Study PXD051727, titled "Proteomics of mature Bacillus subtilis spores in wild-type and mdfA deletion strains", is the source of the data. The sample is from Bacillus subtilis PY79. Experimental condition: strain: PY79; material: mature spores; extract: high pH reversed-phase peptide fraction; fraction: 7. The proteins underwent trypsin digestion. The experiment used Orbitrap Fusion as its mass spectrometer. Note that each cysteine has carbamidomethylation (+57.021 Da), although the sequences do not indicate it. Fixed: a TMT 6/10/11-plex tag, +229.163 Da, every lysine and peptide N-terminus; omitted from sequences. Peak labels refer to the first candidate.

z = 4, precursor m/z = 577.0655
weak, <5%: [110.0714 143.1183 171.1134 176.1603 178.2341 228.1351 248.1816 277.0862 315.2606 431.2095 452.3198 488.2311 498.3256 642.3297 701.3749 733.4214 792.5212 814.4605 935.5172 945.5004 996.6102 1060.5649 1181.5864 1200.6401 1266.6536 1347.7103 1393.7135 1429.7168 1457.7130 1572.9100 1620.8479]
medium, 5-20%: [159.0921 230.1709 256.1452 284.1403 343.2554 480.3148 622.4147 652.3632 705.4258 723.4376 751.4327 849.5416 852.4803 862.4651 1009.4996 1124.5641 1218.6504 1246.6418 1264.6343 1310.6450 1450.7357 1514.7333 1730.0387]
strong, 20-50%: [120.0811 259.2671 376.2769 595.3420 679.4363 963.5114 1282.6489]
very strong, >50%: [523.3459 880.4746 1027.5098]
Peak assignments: 110.0714 imm H; 120.0811 imm F; 159.0921 imm W; 228.1351 internal GLG; 230.1709 cleaved tag; 315.2606 a1; 343.2554 b1; 376.2769 y1; 431.2095 internal PWF; 452.3198 a2; 480.3148 b2; 488.2311 internal PWFG; 523.3459 y2; 622.4147 y3; 679.4363 y4; 733.4214 b5-NH3; 792.5212 y5; 849.5416 y6; 862.4651 b6-NH3; 996.6102 y7; 1009.4996 b7-NH3
Candidate: LHNGVEM[+15.9949]PWFGLGVFK (90%)
Mods: oxidation on M7 | Elemental formula: C104[13C]8H167N23[15N]2O25S | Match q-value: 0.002 | From protein: Glyoxal reductase (yvgN, O32210) | Organism: Bacillus subtilis | Observed mass: 2304.233 Da | Order taken from the database: N3-W9